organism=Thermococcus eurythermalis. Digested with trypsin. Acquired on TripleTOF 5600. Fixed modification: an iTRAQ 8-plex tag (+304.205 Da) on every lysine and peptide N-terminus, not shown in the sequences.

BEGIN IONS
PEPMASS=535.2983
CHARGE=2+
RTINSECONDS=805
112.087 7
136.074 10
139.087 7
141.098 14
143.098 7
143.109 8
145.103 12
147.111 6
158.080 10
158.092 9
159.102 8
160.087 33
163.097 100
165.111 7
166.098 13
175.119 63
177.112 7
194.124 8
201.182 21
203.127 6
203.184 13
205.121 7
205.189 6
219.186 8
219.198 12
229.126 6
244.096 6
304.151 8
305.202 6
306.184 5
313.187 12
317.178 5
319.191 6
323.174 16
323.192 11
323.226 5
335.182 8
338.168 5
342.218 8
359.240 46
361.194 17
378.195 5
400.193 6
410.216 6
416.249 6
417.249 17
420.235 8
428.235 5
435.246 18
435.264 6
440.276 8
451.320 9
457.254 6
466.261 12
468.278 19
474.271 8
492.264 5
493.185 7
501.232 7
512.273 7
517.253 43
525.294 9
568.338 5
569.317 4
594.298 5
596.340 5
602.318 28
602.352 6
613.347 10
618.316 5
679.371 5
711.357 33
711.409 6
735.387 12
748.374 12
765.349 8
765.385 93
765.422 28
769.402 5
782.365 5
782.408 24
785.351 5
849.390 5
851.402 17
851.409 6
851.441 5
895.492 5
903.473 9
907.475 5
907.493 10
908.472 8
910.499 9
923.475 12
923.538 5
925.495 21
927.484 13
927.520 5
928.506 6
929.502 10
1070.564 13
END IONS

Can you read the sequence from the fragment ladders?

At charge 2+, a precursor m/z of 535.2983 gives a neutral mass of 1068.582 Da.

The y series goes from the C-terminus, and its starting value is water plus a proton (19.018):
y1 175.119: +156.101 = R
y3 359.240: +184.121 = a gap, perhaps A + L/I
y4 474.271: +115.031 = D
y? 602.318: +128.047 = a gap, perhaps Q, or A + G
Delta (MH+ - last y): 467.27 = Y with the terminal +304.21

Reading from the N-terminal end, the b series starts at a proton (1.007):
b1 468.278: +467.271 = Y with the terminal +304.21
b2 525.294: +57.016 = G
b3 596.340: +71.046 = A
b4 711.357: +115.017 = D
b5 782.408: +71.051 = A
b6 895.492: +113.084 = L/I
What is left from the last b ion to MH+ less water: 156.09 = R

We match the spectrum to YGADALR, calculated mass 1068.587 Da. Telling L from I takes more than these masses.

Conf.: 0.98
Peak labels: 112.087 = immonium R-NH3, 136.074 = immonium Y, 158.092 = y1-NH3+, 175.119 = y1+, 229.126 = y4-NH3++, 342.218 = y3-NH3+, 359.240 = y3+, 440.276 = a1+, 468.278 = b1+, 474.271 = y4+, 525.294 = b2+, 568.338 = a3+, 596.340 = b3+, 602.318 = y6+, 711.357 = b4+, 782.408 = b5+, 895.492 = b6+